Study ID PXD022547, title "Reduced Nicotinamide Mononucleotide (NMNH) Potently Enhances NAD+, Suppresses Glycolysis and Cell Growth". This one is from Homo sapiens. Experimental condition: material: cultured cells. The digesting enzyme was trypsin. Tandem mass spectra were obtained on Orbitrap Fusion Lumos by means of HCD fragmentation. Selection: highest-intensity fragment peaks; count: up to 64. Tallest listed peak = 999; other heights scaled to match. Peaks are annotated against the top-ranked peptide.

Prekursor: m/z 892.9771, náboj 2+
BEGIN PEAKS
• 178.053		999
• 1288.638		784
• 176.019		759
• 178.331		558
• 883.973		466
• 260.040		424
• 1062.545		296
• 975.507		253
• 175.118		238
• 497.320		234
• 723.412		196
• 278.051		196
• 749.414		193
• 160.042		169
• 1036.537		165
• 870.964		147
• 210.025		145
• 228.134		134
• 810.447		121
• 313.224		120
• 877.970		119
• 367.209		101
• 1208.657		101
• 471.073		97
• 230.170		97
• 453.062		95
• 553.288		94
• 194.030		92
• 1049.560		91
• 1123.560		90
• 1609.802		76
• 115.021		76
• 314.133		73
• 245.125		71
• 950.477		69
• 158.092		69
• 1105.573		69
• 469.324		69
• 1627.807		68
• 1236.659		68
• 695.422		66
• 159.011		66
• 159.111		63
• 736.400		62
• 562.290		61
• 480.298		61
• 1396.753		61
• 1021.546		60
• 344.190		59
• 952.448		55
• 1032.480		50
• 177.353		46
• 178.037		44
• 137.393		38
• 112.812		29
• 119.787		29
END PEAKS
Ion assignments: y1 +R = 175.118, y7 = 749.414, y9 +PE = 975.507, y10 +S = 1062.545, y12 +PE = 1288.638, b3 +LGG = 228.134, b5 +LR = 497.320, b7 +PE = 723.412, b8 +S = 810.447, b10 +PE = 1036.537, b11 +S = 1123.560, b11++ = 562.290, b12 +L = 1236.659, y1-NH3 = 158.092, y2-NH3 = 245.125, y3-NH3 = 344.190, b5-NH3 = 480.298, b11-H2O = 1105.573, b11-H2O++ = 553.288, a5 = 469.324, a7 = 695.422, a12 = 1208.657, precursor-H2O++ = 883.973, internal-PES = 314.133
Top candidate: LGGLRPESPESLTSVSR [firm, 99%]
Calculated mass: 1783.9428 Da; Bonds covered: 8 of 16; Protein's organism: Homo sapiens; Order not fixed by the main ion series: L1-G3, L4-R5, P6-E7, P9-E10, T13-S16